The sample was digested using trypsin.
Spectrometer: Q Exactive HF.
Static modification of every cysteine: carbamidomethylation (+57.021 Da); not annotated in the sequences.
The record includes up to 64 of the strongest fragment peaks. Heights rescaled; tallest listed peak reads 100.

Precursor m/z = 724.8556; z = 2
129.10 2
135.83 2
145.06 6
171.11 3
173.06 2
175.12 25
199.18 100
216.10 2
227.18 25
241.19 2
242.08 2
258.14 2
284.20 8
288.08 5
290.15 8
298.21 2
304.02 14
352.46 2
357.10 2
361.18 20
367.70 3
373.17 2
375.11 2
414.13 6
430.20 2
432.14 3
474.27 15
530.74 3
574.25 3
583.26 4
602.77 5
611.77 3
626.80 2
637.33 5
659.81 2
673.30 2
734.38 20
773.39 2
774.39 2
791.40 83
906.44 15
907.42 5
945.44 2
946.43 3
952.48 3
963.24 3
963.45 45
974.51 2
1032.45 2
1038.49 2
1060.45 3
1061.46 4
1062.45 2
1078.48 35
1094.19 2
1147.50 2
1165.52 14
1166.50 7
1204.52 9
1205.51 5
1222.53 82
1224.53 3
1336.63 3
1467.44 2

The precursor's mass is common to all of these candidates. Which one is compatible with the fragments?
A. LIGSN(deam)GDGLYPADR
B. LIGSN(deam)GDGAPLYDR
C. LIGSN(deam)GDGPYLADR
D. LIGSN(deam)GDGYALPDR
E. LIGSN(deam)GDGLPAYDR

Candidate C, LIGSN(deam)GDGPYLADR. For the b and y ions, the match counts are 14 for A, 13 for B, 16 for C, 13 for D and 13 for E.

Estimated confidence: confident, 99%
Assigned peaks: 145.06 (int(GS)); 171.11 (int(IG)); 173.06 (int(N(deam)G)); 175.12 (y(1)); 199.18 (a(2)); 227.18 (b(2)); 258.14 (int(IGS)); 284.20 (b(3)); 288.08 (int(N(deam)GD)); 290.15 (y(2)); 361.18 (y(3)); 373.17 (int(IGSN(deam))); 375.11 (int(SN(deam)GD)); 474.27 (y(4)); 530.74 (y(10)-H2O^2); 574.25 (y(11)-H2O^2); 583.26 (y(11)^2); 602.77 (y(12)-H2O^2); 611.77 (y(12)^2); 637.33 (y(5)); 734.38 (y(6)); 773.39 (y(7)-H2O); 774.39 (y(7)-NH3); 791.40 (y(7)); 906.44 (y(8)); 945.44 (y(9)-H2O); 946.43 (y(9)-NH3); 963.45 (y(9)); 1061.46 (y(10)-NH3); 1078.48 (y(10)); 1147.50 (y(11)-H2O); 1165.52 (y(11)); 1204.52 (y(12)-H2O); 1205.51 (y(12)-NH3); 1222.53 (y(12))